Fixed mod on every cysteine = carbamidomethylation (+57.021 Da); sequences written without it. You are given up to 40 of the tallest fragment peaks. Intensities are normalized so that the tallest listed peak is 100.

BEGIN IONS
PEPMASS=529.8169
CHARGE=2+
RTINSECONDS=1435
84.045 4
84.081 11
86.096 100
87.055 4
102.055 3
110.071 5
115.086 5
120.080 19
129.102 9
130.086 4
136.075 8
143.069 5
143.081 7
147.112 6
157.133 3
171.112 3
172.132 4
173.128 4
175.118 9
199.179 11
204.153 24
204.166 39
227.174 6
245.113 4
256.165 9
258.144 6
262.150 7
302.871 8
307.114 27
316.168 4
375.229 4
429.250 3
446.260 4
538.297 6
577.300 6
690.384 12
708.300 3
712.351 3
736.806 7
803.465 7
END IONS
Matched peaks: y1 (147.11); y4 (446.26); y5 (577.30); y6 (690.38); y7 (803.47); b2 (143.08); b3 (256.17); y1-H2O (129.10); y1-NH3 (130.09); y2-H2O (258.14); a2 (115.09); internal-AV (171.11); internal-II-CO (199.18); internal-II (227.17); internal-IMA (316.17); internal-IIMA (429.25); imm E-H2O (84.05); imm K-NH3 (84.08); imm L/I (86.10); imm E (102.06)
Candidate sequences:
1. AAIIIMAVEK (prob. 0.99)
Mods: none | Calculated monoisotopic mass: 1057.6206 Da | Precursor error: -1.2 ppm | Source protein: E3 ubiquitin-protein ligase UBR5 (Ubr5, Q80TP3) | Stretches of unproven order: A7-E9

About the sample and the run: Source organism: Mus musculus. The sample: genotype: wild type; treatment: anti-DBT antibody pull-down. Enzyme used for proteolysis: trypsin. Setup: Q Exactive, HCD.